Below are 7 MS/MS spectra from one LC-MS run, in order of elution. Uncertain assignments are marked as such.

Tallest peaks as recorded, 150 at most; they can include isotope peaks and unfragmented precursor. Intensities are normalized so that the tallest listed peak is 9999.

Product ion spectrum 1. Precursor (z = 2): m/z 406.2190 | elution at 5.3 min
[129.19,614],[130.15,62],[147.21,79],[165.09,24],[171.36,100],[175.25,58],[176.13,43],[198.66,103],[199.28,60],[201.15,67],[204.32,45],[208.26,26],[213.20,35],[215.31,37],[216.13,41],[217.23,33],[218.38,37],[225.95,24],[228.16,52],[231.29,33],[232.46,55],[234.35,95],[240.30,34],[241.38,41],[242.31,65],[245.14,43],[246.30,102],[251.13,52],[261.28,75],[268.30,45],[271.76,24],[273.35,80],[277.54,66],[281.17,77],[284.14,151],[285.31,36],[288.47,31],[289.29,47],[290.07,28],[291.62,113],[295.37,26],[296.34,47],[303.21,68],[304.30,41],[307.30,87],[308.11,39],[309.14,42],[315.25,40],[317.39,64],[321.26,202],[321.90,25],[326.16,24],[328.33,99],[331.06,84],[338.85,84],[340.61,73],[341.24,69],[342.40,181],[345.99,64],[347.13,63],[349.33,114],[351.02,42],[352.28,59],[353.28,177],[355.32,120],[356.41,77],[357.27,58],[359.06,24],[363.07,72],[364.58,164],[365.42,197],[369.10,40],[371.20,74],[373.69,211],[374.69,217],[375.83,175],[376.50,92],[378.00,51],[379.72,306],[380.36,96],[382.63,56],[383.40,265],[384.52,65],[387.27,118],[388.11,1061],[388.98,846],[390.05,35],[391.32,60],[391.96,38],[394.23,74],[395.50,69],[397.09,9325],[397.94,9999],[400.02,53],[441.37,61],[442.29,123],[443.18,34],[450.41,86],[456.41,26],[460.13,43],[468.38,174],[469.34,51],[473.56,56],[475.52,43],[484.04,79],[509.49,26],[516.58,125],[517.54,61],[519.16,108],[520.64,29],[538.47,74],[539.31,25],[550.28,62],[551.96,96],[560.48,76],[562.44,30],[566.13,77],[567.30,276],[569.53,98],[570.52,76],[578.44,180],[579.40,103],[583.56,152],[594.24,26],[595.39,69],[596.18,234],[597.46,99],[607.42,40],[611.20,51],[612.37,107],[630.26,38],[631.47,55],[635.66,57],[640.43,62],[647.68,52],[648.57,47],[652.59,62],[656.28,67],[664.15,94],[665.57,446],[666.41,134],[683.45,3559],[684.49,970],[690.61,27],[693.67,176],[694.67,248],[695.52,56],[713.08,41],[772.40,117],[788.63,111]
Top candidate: KSQFSSK (fairly confident, 90%)
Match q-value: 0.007
Annotated peaks: 129.19 (y(1)-H2O), 321.26 (y(3)), 397.09 (precursor-H2O^2), 683.45 (y(6)), 684.49 (y(6) isotope)

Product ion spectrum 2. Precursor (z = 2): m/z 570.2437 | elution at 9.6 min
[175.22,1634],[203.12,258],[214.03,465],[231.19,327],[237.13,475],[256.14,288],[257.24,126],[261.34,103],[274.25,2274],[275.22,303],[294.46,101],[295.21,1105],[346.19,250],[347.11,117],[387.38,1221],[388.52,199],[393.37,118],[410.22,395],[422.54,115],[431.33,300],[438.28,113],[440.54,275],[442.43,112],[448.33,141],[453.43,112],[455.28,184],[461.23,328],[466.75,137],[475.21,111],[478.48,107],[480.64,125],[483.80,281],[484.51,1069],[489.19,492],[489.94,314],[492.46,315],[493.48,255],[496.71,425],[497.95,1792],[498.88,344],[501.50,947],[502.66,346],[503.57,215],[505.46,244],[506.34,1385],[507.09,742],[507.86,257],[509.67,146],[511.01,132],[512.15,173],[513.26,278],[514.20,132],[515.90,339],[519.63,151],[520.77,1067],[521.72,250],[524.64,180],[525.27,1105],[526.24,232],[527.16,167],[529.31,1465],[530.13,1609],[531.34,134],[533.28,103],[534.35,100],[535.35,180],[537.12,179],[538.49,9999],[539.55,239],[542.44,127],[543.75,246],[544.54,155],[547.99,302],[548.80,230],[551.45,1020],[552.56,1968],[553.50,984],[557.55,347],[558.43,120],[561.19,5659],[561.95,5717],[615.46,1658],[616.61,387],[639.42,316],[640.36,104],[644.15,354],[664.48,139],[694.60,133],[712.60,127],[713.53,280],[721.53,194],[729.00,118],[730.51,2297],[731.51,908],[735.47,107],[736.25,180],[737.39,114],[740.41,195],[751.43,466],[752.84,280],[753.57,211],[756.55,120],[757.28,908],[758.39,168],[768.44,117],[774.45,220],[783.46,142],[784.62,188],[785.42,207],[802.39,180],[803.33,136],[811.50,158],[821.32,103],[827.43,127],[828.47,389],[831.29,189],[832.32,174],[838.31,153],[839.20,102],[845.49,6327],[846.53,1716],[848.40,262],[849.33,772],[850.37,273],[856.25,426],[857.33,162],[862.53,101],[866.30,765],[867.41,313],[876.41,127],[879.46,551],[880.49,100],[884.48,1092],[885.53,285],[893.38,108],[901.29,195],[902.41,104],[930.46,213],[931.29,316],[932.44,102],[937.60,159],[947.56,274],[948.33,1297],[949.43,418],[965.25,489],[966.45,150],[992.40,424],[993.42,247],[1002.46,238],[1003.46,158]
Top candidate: M[+15.9949]M[+15.9949]DDNNLVR (confident, 99%)
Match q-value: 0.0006
Annotated peaks: 175.22 (y(1)), 274.25 (y(2)), 295.21 (b(2)), 387.38 (y(3)), 388.52 (y(3) isotope), 410.22 (b(3)), 501.50 (y(4)), 502.66 (y(4) isotope), 525.27 (b(4)), 526.24 (b(4) isotope), 561.19 (precursor-H2O^2), 615.46 (y(5)), 616.61 (y(5) isotope), 639.42 (b(5)), 640.36 (b(5) isotope), 730.51 (y(6)), 731.51 (y(6) isotope), 828.47 (y(7)-NH3), 845.49 (y(7)), 846.53 (y(7) isotope), 848.40 (b(7)-H2O), 849.33 (b(7)-NH3), 850.37 (b(7)-NH3 isotope), 866.30 (b(7)), 867.41 (b(7) isotope), 947.56 (b(8)-H2O)

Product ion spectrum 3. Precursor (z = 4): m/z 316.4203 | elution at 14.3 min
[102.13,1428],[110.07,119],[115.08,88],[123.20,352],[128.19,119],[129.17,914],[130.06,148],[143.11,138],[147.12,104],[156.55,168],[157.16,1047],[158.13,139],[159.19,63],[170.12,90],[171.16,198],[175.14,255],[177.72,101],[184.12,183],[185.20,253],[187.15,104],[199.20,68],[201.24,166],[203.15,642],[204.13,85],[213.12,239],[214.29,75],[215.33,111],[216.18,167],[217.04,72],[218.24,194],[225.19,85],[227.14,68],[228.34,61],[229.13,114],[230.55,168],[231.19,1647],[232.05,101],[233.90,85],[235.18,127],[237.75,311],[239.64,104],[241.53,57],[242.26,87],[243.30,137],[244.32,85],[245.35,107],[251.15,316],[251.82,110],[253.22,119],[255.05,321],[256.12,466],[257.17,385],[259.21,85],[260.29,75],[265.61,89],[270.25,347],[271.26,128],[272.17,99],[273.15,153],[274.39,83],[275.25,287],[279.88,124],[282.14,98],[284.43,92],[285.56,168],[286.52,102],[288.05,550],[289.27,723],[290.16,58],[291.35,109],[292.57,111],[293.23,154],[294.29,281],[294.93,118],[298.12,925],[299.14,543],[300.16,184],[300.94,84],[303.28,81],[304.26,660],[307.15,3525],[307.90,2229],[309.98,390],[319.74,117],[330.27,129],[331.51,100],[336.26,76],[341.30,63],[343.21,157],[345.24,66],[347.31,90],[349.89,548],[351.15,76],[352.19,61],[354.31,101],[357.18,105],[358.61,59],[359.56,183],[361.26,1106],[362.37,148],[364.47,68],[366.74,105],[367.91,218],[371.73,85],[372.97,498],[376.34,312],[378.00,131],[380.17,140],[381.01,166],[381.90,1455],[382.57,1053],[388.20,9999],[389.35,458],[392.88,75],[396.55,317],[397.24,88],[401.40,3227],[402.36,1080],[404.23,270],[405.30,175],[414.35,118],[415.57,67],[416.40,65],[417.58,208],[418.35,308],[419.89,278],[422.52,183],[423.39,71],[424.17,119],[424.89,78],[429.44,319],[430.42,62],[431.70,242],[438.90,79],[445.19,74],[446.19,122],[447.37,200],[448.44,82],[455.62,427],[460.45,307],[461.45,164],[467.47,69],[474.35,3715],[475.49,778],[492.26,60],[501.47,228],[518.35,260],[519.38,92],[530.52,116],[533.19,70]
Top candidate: not identified

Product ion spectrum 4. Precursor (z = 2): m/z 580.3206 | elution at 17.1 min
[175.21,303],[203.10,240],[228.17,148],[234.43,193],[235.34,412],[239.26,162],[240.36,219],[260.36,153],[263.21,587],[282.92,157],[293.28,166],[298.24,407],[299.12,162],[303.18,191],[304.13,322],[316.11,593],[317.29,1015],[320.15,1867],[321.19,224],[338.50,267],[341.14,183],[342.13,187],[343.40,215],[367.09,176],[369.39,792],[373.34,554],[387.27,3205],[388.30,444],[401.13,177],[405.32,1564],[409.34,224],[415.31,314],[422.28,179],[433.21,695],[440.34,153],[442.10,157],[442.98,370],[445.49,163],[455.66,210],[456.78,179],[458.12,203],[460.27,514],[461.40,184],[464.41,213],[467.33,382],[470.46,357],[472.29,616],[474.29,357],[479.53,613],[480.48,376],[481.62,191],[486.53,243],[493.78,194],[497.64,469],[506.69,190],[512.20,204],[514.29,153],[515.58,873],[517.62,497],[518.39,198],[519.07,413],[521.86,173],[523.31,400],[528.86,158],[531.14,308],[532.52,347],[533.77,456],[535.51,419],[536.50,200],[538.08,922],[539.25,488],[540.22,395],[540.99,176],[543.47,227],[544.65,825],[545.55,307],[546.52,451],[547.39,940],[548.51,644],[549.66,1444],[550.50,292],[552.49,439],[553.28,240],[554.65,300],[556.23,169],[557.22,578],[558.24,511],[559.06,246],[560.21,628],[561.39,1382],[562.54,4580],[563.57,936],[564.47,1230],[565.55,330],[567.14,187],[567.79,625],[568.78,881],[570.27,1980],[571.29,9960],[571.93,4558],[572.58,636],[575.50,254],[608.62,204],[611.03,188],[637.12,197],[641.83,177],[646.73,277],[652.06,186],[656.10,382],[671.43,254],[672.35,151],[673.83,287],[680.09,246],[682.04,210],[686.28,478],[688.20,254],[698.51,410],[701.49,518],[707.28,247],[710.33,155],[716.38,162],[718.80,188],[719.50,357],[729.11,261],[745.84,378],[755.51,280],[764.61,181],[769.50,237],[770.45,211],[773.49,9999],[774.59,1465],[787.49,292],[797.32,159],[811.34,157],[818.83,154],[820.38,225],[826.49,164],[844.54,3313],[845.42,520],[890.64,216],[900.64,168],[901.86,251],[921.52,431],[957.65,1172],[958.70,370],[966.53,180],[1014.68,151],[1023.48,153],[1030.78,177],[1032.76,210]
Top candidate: TTIAPTTTPTR (fairly confident, 90%)
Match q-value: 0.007
Annotated peaks: 203.10 (b(2)), 298.24 (b(3)-H2O), 373.34 (y(3)), 387.27 (b(4)), 388.30 (b(4) isotope), 474.29 (y(4)), 571.29 (precursor-H2O^2), 755.51 (y(7)-H2O), 769.50 (b(8)-H2O), 773.49 (y(7)), 774.59 (y(7) isotope), 787.49 (b(8)), 844.54 (y(8)), 845.42 (y(8) isotope), 957.65 (y(9)), 958.70 (y(9) isotope)

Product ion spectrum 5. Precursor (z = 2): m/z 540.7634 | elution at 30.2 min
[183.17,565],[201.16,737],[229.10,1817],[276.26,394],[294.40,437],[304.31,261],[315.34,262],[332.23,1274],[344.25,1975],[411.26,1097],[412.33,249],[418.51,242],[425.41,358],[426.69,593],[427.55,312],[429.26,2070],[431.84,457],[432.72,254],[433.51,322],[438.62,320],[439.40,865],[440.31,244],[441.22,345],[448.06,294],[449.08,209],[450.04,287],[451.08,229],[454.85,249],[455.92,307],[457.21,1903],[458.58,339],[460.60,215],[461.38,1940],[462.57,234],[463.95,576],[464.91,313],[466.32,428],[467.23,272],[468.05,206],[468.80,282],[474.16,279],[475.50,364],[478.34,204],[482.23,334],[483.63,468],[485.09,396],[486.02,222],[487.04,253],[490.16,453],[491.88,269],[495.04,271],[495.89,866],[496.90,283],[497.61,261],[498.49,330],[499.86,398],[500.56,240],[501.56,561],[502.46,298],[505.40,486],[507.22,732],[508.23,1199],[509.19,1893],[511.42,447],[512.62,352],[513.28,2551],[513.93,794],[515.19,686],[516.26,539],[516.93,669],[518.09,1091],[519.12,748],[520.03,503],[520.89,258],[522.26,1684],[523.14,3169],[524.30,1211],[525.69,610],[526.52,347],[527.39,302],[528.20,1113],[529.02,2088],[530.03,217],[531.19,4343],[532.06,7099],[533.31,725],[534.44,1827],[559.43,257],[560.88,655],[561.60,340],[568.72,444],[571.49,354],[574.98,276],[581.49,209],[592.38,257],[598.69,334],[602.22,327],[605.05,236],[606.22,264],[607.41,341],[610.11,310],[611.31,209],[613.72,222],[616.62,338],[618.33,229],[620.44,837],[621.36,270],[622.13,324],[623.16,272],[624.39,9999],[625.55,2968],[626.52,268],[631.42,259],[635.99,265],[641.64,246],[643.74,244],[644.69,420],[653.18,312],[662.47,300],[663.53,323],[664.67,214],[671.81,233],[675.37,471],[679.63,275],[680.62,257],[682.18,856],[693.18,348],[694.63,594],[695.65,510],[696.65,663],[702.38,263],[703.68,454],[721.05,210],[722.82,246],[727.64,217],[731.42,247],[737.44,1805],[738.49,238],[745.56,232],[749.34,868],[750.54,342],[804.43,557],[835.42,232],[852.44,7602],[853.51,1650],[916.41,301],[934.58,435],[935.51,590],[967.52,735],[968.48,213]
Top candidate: LDDIYEGQK (confident, 99%)
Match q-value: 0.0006
Annotated peaks: 201.16 (a(2)), 229.10 (b(2)), 332.23 (y(3)), 344.25 (b(3)), 429.26 (a(4)), 439.40 (b(4)-H2O), 440.31 (b(4)-H2O isotope), 457.21 (b(4)), 461.38 (y(4)), 462.57 (y(4) isotope), 532.06 (precursor-H2O^2), 620.44 (b(5)), 621.36 (b(5) isotope), 624.39 (y(5)), 625.55 (y(5) isotope), 737.44 (y(6)), 738.49 (y(6) isotope), 749.34 (b(6)), 852.44 (y(7)), 853.51 (y(7) isotope), 967.52 (y(8)), 968.48 (y(8) isotope)

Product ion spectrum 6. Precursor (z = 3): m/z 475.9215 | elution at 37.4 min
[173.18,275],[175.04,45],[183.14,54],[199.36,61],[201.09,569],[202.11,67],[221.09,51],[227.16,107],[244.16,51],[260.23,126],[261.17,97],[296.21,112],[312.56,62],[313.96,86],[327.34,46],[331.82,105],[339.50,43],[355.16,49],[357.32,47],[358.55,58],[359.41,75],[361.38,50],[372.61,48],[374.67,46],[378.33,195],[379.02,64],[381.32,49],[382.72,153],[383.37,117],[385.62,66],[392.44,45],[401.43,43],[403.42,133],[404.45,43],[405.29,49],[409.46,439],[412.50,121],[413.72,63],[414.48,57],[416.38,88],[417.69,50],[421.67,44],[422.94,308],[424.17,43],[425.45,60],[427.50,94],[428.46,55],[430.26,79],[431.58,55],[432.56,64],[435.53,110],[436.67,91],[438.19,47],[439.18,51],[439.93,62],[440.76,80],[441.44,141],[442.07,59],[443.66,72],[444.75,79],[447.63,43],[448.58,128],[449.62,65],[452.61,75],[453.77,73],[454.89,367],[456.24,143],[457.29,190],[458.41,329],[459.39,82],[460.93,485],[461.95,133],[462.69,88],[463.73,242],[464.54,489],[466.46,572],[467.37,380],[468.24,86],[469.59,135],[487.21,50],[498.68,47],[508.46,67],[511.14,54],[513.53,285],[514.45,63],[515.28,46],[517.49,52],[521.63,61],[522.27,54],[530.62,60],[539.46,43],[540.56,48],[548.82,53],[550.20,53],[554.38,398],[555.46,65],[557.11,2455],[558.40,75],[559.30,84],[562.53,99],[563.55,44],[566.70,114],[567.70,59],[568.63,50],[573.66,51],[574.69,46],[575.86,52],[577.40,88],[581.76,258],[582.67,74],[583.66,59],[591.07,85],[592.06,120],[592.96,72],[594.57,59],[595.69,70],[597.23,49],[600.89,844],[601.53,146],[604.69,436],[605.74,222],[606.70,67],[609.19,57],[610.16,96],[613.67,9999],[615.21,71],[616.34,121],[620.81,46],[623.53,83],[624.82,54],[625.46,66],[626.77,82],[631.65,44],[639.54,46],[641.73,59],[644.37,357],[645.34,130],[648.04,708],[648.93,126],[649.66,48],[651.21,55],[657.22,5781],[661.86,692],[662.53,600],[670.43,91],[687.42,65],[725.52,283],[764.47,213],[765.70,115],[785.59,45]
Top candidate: ISLSNM[+15.9949]PIIEHR (confident, 99%)
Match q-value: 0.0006
Annotated peaks: 173.18 (a(2)), 201.09 (b(2)), 513.53 (y(8)^2), 554.38 (y(4)), 555.46 (y(4) isotope), 557.11 (y(9)^2), 613.67 (y(10)^2), 644.37 (b(6)-H2O), 645.34 (b(6)-H2O isotope), 657.22 (y(11)^2), 662.53 (b(6)), 764.47 (y(6))

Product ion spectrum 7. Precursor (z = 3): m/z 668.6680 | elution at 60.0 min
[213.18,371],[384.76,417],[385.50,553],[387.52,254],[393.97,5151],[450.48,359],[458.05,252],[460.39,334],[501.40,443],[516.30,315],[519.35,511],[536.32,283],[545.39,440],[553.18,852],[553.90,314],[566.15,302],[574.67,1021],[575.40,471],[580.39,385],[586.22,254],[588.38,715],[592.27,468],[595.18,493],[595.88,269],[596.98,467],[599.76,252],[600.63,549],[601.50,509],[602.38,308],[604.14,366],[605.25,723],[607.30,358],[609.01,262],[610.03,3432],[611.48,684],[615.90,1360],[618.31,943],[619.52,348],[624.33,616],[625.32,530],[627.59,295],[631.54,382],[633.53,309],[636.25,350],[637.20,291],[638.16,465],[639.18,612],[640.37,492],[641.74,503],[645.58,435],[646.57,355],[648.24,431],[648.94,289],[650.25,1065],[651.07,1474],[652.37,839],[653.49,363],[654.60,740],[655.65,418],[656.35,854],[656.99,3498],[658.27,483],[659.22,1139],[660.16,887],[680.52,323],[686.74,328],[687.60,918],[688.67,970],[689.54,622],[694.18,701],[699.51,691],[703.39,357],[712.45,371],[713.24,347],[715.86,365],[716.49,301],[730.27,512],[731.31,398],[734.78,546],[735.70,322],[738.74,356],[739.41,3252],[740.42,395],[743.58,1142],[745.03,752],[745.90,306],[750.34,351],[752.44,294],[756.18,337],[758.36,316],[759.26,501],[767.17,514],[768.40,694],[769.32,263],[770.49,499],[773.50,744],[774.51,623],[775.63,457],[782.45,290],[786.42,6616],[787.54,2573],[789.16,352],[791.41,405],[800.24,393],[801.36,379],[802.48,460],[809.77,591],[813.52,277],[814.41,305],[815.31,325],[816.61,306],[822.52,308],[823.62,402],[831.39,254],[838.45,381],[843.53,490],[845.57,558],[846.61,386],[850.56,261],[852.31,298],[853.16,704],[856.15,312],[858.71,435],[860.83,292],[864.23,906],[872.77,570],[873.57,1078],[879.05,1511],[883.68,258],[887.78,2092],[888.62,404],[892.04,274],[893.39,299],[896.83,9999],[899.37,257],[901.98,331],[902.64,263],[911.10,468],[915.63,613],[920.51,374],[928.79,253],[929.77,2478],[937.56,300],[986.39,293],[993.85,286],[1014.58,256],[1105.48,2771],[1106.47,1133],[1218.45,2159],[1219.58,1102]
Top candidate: LVSQDNFGEDLPAVEAATK (confident, 99%)
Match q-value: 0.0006
Annotated peaks: 213.18 (b(2)), 393.97 (y(8)^2), 553.18 (b(10)^2), 610.03 (b(11)^2), 618.31 (y(6)), 743.58 (b(14)^2), 786.42 (y(8)), 787.54 (y(8) isotope), 879.05 (b(17)^2), 896.83 (y(17)^2), 929.77 (b(18)^2), 1014.58 (y(10)), 1105.48 (b(10)), 1106.47 (b(10) isotope), 1218.45 (b(11)), 1219.58 (b(11) isotope)

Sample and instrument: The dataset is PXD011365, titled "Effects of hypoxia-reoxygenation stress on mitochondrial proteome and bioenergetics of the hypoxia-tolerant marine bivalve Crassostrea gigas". Biological source: Magallana gigas. Conditions of this sample: material: gill mitochondria. Peptides were produced with trypsin as the protease. Fragment ions were generated by CID. Fragment m/z values are accurate only to about 0.5.